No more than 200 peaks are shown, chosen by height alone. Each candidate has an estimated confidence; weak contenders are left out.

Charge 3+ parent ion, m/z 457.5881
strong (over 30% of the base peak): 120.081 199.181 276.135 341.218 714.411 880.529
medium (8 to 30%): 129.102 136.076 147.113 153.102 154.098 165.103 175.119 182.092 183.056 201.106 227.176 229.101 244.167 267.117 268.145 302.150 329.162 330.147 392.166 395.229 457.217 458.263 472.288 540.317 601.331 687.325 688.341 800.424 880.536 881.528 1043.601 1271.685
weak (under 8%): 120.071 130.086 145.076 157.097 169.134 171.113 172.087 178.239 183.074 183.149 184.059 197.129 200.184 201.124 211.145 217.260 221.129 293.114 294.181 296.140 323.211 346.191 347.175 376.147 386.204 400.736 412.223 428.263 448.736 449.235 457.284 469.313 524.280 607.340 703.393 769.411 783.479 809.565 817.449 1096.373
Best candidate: VPMYPSNLKPPK
Reliability: 99%
Modifications: none
Chemical formula: C64H103N15O16S
Mass error: -0.2 ppm
Intensity explained: 25%
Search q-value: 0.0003
Protein's organism: Trichoplusia ni
Peak labels: 129.102 y1-H2O; 130.086 y1-NH3; 136.076 imm(Y); 147.113 y1; 169.134 a2; 171.113 y3²⁺; 197.129 b2; 244.167 y2; 323.211 y3-H2O; 341.218 y3; 392.166 int. PMY; 412.223 int. PSNL; 469.313 y4; 540.317 int. PSNLK; 783.479 y7; 880.529 y8; 881.528 y8 M+1; 1043.601 y9; 1271.685 y11

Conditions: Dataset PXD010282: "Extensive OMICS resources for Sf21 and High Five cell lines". Species listed for the study: Spodoptera frugiperda and Trichoplusia ni. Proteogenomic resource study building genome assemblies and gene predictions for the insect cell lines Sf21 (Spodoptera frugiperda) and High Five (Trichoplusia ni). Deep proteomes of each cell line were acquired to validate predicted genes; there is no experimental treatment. The sample: strain: High Five; material: cells; extract: tryptic peptides, high pH reversed-phase prefractionated; method: MaxQuant Andromeda peak list, HCD FTMS. The enzyme used for digestion was trypsin. Fragments with a clear isotope pattern were recalculated as singly charged ions.